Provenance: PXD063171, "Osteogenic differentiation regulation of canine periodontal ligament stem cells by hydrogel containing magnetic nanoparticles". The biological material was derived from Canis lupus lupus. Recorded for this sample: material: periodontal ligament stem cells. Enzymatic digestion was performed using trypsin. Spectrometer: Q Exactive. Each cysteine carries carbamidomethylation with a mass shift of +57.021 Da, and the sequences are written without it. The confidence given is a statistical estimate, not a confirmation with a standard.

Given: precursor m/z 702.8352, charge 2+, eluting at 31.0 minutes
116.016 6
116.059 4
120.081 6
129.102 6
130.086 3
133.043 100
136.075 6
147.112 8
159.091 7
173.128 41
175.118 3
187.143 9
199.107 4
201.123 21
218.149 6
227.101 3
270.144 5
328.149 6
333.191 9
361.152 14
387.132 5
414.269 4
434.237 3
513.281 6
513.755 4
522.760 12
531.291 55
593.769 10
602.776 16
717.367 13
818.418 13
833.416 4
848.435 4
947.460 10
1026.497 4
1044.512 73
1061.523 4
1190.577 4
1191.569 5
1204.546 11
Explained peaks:
129.102,y1-H2O
130.086,y1-NH3
133.043,immonium C(cam)
147.112,y1
159.091,immonium W
173.128,a2
199.107,int. PT
201.123,b2
227.101,int. PE
328.149,int. PET
333.191,y2
361.152,b3
387.132,int. CPE
434.237,y3
513.281,y4-H2O
513.755,y8-H2O++
522.760,y8++
531.291,y4
593.769,y9-H2O++
602.776,y9++
717.367,y5
818.418,y6
947.460,y7
1026.497,y8-H2O
1044.512,y8
1204.546,y9
ID: SLCPETWPTWK
Assignment confidence: 99%
Modifications: only the fixed ones
Formula: C65H93N15O18S
Calculated monoisotopic mass: 1403.6544 Da
Precursor mass error: +1.0 ppm
Intensity explained: 87%
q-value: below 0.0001
Order not fixed by the main ion series: S1-L2